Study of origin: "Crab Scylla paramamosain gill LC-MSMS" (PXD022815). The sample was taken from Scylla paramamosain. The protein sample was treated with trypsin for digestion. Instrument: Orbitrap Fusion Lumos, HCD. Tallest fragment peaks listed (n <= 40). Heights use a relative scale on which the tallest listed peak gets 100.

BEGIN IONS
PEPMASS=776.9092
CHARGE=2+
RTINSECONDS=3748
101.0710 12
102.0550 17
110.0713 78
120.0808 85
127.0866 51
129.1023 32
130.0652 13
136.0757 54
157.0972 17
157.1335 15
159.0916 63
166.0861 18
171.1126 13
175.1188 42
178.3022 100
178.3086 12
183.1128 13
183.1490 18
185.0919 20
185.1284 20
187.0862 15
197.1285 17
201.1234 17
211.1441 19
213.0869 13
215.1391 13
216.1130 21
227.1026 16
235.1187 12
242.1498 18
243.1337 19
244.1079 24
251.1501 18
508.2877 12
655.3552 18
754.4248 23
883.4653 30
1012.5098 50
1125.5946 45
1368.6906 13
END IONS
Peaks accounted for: 102.0550 imm. E, 120.0808 imm. F, 136.0757 imm. Y, 157.1335 a2, 159.0916 imm. W, 175.1188 y1, 185.1284 b2, 215.1391 int(LE-CO), 216.1130 int(GW-CO), 242.1498 b3, 243.1337 int(LE), 244.1079 int(GW), 508.2877 y4, 655.3552 y5, 754.4248 y6, 883.4653 y7, 1012.5098 y8, 1125.5946 y9, 1368.6906 y11
Peptide: LAGWLEEVFGYLR 0.99
Chemical formula: C75H109N17O19
Calculated monoisotopic mass: 1551.8086 Da
Precursor error: -3.0 ppm
Explained intensity: 53%
Bonds covered: 9 of 12
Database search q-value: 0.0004
Residues the ladder does not order: L1-A2, G10-L12